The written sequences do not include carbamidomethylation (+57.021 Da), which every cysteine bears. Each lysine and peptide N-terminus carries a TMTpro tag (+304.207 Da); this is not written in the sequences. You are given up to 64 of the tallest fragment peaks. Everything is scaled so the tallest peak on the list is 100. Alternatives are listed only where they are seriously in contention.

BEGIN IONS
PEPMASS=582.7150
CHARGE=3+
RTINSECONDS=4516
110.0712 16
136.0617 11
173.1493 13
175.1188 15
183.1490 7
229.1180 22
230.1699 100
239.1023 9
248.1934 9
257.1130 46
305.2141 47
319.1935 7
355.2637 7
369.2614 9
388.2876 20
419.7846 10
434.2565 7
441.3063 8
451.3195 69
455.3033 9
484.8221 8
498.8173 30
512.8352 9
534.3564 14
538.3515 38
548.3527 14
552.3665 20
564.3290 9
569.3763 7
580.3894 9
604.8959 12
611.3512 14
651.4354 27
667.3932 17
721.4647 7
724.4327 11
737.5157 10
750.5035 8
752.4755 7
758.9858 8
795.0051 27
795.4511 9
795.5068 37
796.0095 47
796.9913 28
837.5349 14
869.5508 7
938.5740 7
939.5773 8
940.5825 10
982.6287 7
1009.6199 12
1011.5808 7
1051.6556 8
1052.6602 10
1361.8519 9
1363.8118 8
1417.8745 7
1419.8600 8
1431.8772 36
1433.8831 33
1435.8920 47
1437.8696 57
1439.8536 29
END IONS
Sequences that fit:
1. KTASVLSK 0.99
Mods: only the fixed ones; Theoretical neutral mass: 1745.1233 Da; Error: -0.0 ppm; Explained intensity: 26%; Backbone bonds with an ion: 7 of 7; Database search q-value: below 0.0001; Protein match: Ribosomal L1 domain-containing protein 1 (RSL1D1, O76021); Residues: 311-318; Observed mass: 1745.123 Da; Residues whose order the peaks leave open: none
Assignments:
| m/z | ion |
|---|---|
| 451.3195 | y1 |
| 538.3515 | y2 |
| 651.4354 | y3 |
| 750.5035 | y4 |
| 837.5349 | y5 |
| 1009.6199 | y7 |
| 737.5157 | b1 |
| 369.2614 | b1^2+ |
| 419.7846 | b2^2+ |
| 455.3033 | b3^2+ |
| 498.8173 | b4^2+ |
| 548.3527 | b5^2+ |
| 604.8959 | b6^2+ |
| 305.2141 | tag ion |

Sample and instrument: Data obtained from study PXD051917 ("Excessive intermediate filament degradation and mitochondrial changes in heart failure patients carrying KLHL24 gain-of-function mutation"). Organism(s): Homo sapiens. Enzyme used for proteolysis: trypsin. Instrument: Orbitrap Exploris 480, HCD.